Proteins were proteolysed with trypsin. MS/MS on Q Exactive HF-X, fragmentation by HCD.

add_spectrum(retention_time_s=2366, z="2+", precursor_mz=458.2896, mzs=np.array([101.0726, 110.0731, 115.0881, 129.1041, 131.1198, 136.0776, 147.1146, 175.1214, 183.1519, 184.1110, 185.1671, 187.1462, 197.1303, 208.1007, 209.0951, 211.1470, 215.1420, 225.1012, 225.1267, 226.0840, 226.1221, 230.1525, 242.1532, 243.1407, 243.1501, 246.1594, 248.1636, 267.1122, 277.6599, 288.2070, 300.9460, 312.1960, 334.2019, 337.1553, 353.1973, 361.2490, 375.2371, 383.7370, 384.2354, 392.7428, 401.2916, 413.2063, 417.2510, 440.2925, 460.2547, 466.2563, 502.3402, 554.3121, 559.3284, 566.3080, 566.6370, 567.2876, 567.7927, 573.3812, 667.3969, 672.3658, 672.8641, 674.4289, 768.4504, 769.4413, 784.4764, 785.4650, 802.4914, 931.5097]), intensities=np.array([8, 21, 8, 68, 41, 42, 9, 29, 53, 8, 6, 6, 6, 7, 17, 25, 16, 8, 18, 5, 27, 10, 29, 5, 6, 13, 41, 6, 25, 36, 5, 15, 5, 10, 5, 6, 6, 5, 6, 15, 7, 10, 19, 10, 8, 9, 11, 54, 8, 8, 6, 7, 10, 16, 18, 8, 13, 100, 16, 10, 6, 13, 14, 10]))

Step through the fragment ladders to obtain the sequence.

Charge 2+ and m/z 458.2896 put the neutral mass of the precursor at 914.565 Da.

Starting from water plus a proton (19.018), the y series reads from the C-terminus:
y1 175.1214: +156.1036 = R
y2 288.2070: +113.0856 = L/I
y3 401.2916: +113.0846 = L/I
y4 502.3402: +101.0486 = T
y5 573.3812: +71.0410 = A
y6 674.4289: +101.0477 = T
y7 802.4914: +128.0625 = Q
MH+ exceeds the last y ion by 113.08, corresponding to L/I

The sequence assigned to this spectrum is IQTATLIR, and its computed mass is 914.555 Da. The masses do not tell L from I, so that choice is not read from the ladders.

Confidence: 0.99
Fragment annotation: 175.1214 = y1, 288.2070 = y2, 401.2916 = y3, 502.3402 = y4, 573.3812 = y5, 674.4289 = y6, 802.4914 = y7, 242.1532 = b2, 784.4764 = y7-H2O, 785.4650 = y7-NH3, 392.7428 = y7-H2O++, 225.1267 = b2-NH3, 101.0726 = Q immonium
Likely interfering peptide: IQNKPISDYTIHELR, 4+, precursor 457.51. Ions: 417.2510 = y3, 554.3121 = y4, 667.3969 = y5, 768.4504 = y6, 931.5097 = y7